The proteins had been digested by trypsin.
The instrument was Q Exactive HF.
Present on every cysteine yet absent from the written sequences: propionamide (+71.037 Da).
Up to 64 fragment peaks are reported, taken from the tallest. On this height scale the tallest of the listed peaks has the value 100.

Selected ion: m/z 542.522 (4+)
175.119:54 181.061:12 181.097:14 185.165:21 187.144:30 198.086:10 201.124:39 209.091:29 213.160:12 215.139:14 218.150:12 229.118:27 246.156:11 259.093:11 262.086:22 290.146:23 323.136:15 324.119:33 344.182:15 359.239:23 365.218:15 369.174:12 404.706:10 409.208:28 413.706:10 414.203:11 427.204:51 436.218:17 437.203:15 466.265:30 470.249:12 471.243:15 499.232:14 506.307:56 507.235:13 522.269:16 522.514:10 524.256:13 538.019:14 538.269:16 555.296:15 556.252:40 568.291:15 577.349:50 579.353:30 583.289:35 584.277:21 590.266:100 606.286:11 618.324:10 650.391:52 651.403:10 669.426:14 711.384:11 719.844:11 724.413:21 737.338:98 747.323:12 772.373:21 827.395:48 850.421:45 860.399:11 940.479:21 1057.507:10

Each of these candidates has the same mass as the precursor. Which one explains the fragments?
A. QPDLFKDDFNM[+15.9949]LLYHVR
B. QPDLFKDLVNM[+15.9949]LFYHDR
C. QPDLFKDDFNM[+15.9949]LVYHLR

The peptide is QPDLFKDLVNM[+15.9949]LFYHDR (B).

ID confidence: almost certain
Annotation: y1 = 175.119, internal DL-CO = 201.124, b2-NH3 = 209.091, internal DL = 229.118, internal NM[+15.9949] = 262.086, y2 = 290.146, b3-H2O = 323.136, b3-NH3 = 324.119, y5(2+) = 369.174, b7-H2O(2+) = 413.706, b7-NH3(2+) = 414.203, y3 = 427.204, b4-H2O = 436.218, b4-NH3 = 437.203, b8-H2O(2+) = 470.249, y7(2+) = 499.232, y8-CH4SO(2+) = 524.256, parent-H2O(4+) = 538.019, parent-NH3(4+) = 538.269, y8(2+) = 556.252, b5-H2O = 583.289, b5-NH3 = 584.277, y4 = 590.266, b6-H2O = 711.384, y11(2+) = 719.844, y5 = 737.338, b7-NH3 = 827.395, y6 = 850.421, b8-NH3 = 940.479
Likely interfering peptide: VIEEVSDMFAFIAR [z=3] - b2 = 213.160, y2 = 246.156, y3 = 359.239, b4 = 471.243, y4 = 506.307, y5 = 577.349, y6 = 724.413, b7 = 772.373, y9 = 1057.507